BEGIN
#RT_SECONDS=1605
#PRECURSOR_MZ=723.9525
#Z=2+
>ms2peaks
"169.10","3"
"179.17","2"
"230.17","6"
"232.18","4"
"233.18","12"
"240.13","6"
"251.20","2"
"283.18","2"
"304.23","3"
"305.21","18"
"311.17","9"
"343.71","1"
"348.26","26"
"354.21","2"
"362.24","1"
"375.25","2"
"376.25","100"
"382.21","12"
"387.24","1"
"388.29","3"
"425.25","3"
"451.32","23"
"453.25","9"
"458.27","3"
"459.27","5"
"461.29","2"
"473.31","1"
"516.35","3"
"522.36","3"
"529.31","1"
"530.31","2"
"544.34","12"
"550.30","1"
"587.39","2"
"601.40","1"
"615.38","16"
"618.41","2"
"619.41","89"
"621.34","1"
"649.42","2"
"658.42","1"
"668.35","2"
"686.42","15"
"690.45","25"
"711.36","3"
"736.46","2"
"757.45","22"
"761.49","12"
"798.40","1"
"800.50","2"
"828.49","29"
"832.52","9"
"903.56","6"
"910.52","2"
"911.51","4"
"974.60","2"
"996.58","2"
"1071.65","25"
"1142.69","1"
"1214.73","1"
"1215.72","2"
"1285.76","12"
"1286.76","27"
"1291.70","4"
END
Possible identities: {"[+304.2071]-APAAAAAPAK[+304.2071]": "99%"}
Modifications: a TMTpro tag on the N-terminus and a TMTpro tag on K10; Chemical formula: C53[13C]14H113N13[15N]4O17; Calculated mass: 1445.8851 Da; Explained intensity: 79%; Specificity: one end was not made by the enzyme
Explained peaks:
b1 376.25
y3 619.41
b7 828.49
a1 348.26
y4 690.45
y9 1071.65
y1 451.32
b6 757.45
intact tag 305.21
b4 615.38
b5 686.42
b3 544.34
y5 761.49
int(PAAAA) 382.21
int(PAAAAA) 453.25
y6 832.52
int(PAAA) 311.17
int(PAA) 240.13
y7 903.56
a3 516.35
y2 522.36
int(PA) 169.10
a4 587.39
a7 800.50
y8 974.60
b9 996.58
b2 473.31
y3-H2O 601.40
a5 658.42

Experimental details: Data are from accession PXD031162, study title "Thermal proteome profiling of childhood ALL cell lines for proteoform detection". The sample is from Homo sapiens. Digestion was done with trypsin. Run on Q Exactive HF, fragmented with HCD.